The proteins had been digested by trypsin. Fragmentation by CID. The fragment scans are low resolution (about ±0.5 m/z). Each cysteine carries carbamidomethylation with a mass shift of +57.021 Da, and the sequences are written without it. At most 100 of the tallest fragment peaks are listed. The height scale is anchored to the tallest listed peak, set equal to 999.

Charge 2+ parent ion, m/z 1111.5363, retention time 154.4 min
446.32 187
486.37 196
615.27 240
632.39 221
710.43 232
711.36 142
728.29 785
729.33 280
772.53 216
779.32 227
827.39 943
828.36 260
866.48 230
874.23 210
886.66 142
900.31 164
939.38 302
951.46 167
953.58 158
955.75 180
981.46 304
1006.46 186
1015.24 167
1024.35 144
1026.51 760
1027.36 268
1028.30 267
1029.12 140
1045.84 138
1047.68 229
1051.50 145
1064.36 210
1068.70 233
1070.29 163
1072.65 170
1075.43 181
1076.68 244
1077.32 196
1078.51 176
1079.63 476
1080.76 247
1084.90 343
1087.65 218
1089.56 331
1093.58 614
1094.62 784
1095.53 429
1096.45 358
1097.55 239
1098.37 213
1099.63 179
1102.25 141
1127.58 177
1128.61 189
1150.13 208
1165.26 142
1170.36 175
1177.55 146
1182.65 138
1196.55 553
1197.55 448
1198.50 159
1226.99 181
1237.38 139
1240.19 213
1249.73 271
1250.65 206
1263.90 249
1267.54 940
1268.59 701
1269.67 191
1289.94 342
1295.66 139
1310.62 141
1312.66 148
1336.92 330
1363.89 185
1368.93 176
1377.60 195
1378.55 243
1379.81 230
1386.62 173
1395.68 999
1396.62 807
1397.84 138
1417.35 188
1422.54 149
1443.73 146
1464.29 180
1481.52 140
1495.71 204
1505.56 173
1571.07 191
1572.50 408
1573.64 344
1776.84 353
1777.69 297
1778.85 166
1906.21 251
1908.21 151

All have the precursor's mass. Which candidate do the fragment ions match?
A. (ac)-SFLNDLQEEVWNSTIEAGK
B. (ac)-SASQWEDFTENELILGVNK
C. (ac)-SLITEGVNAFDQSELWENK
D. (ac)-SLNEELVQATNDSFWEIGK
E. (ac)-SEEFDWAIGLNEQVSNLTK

D, i.e. (ac)-SLNEELVQATNDSFWEIGK.

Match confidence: secure
Interpreted peaks: 446.32: y4 | 632.39: y5 | 779.32: y6 | 866.48: y7 | 981.46: y8 | 1095.53: y9 | 1196.55: y10 | 1267.54: y11 | 1395.68: y12 | 615.27: b5 | 728.29: b6 | 827.39: b7 | 1026.51: b9 | 1127.58: b10 | 1443.73: b13 | 1776.84: b15 | 1377.60: y12-18 | 729.33: b6 M+1 | 828.36: b7 M+1 | 1027.36: b9 M+1 | 1096.45: y9 M+1 | 1197.55: y10 M+1 | 1268.59: y11 M+1 | 1396.62: y12 M+1 | 1777.69: b15 M+1